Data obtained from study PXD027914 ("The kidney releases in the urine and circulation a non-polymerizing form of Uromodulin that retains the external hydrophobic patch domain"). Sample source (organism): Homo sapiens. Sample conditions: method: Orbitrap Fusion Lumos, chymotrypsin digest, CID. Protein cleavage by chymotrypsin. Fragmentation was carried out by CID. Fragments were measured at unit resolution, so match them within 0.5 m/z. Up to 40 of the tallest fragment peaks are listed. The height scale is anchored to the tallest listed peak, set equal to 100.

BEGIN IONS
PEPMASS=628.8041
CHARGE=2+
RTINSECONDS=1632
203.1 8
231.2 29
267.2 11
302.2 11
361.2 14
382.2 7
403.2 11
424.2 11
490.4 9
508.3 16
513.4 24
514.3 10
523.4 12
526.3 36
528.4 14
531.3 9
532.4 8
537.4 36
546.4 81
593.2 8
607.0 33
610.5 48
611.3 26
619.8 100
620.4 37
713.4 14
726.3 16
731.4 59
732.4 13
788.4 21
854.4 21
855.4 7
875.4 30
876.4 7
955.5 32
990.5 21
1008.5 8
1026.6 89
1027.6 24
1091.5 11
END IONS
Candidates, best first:
1. TEATKTVGSDTF - secure
Bond coverage: 9 of 11; Termini: one end was not made by the enzyme; Residues the ladder does not order: T1-E2, T6-V7
Ions assigned: 267.2 is y2 | 382.2 is y3 | 526.3 is y5 | 726.3 is y7 | 854.4 is y8 | 955.5 is y9 | 1026.6 is y10 | 231.2 is b2 | 302.2 is b3 | 403.2 is b4 | 531.3 is b5 | 731.4 is b7 | 788.4 is b8 | 875.4 is b9 | 990.5 is b10 | 1091.5 is b11 | 546.4 is b11²⁺ | 508.3 is y5-H2O | 1008.5 is y10-H2O | 513.4 is b5-H2O | 713.4 is b7-H2O | 203.1 is a2 | 619.8 is parent-H2O²⁺ | 732.4 is b7+i | 855.4 is y8+i | 876.4 is b9+i | 1027.6 is y10+i